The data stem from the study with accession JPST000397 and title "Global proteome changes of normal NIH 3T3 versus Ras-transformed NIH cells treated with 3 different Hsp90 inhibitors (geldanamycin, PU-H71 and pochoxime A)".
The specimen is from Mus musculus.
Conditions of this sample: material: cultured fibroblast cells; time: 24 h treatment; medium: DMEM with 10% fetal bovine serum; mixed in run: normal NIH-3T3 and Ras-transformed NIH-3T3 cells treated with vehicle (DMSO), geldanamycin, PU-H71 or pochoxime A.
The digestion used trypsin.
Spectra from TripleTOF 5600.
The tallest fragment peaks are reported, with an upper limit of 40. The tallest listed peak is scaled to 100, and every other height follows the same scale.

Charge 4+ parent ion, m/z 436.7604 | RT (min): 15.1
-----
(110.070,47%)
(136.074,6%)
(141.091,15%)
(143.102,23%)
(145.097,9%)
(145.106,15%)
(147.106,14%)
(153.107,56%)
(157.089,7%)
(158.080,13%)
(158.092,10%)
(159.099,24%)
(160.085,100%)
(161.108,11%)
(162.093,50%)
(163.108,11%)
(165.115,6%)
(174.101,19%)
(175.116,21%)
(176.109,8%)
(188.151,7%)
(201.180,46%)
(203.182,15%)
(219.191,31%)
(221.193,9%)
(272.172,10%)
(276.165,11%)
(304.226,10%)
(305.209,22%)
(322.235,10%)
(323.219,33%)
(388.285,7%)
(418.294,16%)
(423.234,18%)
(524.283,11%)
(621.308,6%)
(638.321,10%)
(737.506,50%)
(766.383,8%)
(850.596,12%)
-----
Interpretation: [iTRAQ8plex]-K[iTRAQ8plex]IQQNTFTR - 99%
PTMs: an iTRAQ 8-plex tag on the N-terminus and an iTRAQ 8-plex tag on K1
Precursor mass error: -7.3 ppm
Explained intensity: 22%
Bond coverage: 8 of 8
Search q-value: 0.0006
Precursor neutral mass: 1743.012 Da
Residues whose order the peaks leave open: none
Fragment ions:
y1-NH3	158.09
y1	175.12
y2	276.17
tag ion	305.21
y3	423.23
y4	524.28
y5-NH3	621.31
y5	638.32
b1	737.51
y6	766.38
b2	850.60